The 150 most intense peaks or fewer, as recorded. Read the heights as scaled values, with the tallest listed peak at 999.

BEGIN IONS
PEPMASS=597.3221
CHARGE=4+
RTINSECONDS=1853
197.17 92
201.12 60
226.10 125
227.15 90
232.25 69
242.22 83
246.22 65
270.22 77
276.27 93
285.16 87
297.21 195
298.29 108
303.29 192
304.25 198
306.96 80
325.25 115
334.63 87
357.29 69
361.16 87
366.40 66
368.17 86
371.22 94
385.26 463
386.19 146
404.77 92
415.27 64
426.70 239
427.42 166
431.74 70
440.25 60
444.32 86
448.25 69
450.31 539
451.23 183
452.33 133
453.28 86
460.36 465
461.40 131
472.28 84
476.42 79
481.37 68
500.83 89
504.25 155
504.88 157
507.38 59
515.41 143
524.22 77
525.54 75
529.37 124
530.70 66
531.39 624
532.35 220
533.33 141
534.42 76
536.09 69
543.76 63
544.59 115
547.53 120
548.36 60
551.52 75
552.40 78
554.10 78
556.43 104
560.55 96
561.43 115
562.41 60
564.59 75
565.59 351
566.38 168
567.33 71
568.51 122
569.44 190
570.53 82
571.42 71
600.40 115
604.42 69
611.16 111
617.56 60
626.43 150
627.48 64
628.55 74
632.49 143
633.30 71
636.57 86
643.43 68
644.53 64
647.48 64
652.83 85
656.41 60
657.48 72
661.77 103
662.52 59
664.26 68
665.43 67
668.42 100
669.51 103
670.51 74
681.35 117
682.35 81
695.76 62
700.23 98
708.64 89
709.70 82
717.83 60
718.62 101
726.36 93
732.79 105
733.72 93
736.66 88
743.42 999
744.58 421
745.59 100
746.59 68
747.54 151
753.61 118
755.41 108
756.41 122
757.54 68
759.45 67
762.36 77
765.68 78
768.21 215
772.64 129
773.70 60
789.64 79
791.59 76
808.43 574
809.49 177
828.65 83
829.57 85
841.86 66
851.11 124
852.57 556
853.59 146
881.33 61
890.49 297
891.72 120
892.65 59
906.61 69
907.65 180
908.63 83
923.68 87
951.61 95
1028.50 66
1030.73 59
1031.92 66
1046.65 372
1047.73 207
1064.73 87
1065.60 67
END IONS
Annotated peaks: y_3+ at 361.16 | y_4+ at 460.36 | y_5+ at 531.39 | y_6+ at 668.42 | y_7+ at 755.41 | y_8+ at 852.57 | y_9+ at 951.61 | y_10+ at 1064.73 | y_11++ at 568.51 | b_2+ at 226.10 | b_3+ at 325.25 | b_13++ at 718.62 | b_14++ at 768.21 | a_3+ at 297.21 | b_6+ or b_11++ at 626.43 | y_4+ iso1 at 461.40 | y_5+ iso1 at 532.35 | y_8+ iso1 at 853.59 | y_10+ iso1 at 1065.60
Peptide: KPVTEAQSC[+57.0215]HLAIVPSHAVVSR
Certainty: 0.99
Other contenders: none
Elemental formula: C103H172N32O31S
Monoisotopic mass: 2385.2587 Da
Cleavages seen: 11 of 21
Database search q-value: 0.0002
Protein match: Signal recognition particle receptor subunit beta (JEQ12_001804, A0A836AQP3)
Protein's organism: Ovis aries
Order taken from the database: K1-P2, T4-L11, V20-R22

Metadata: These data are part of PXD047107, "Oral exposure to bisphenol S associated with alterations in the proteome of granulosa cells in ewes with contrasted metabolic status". Origin (species): Ovis aries. Sample details: strain: Ile-de-France; material: granulosa cells from preovulatory follicles; fraction: gel band 1. The proteins had been digested by trypsin. Instrument = LTQ Orbitrap Velos. Fragments were measured at unit resolution, so match them within 0.5 m/z.